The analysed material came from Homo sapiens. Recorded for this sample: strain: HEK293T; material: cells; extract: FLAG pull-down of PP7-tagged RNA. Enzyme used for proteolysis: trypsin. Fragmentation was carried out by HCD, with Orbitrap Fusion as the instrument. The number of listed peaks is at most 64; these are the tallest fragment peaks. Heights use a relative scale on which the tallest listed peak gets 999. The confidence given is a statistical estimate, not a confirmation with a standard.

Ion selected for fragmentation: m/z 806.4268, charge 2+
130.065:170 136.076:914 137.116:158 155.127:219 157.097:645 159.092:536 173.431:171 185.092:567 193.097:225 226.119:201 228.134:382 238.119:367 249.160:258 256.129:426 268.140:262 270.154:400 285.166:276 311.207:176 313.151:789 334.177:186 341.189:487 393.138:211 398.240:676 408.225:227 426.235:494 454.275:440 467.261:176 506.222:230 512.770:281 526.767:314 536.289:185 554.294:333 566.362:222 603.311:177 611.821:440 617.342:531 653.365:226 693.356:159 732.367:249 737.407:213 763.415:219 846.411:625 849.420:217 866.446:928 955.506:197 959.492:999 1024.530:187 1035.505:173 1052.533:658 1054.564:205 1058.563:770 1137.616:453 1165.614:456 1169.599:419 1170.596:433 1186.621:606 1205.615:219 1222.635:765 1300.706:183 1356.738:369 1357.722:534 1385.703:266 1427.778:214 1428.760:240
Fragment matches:
* 155.127 = y1
* 270.154 = y2
* 341.189 = y3
* 454.275 = y4
* 617.342 = y5
* 732.367 = y6
* 846.411 = y7
* 959.492 = y8
* 1058.563 = y9
* 1186.621 = y10
* 1356.738 = y12
* 185.092 = b2
* 256.129 = b3
* 313.151 = b4
* 426.235 = b5
* 554.294 = b6
* 653.365 = b7
* 137.116 = y1-H2O
* 1169.599 = y10-NH3
* 238.119 = b3-H2O
* 408.225 = b5-H2O
* 536.289 = b6-H2O
* 157.097 = a2
* 228.134 = a3
* 398.240 = a5
* 226.119 = int PAG
* 393.138 = int NDY
* 467.261 = int PAGLQ
* 506.222 = int LNDY
* 136.076 = imm(Y)
* 1170.596 = y10-NH3 13C
Proposed peptide: SPAGLQVLNDYLADK(+8.01)
ID confidence: almost certain, 99%
PTMs: a heavy SILAC label on K15 | Cleavages seen: 13 of 14 | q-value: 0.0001 | Observed mass: 1610.839 Da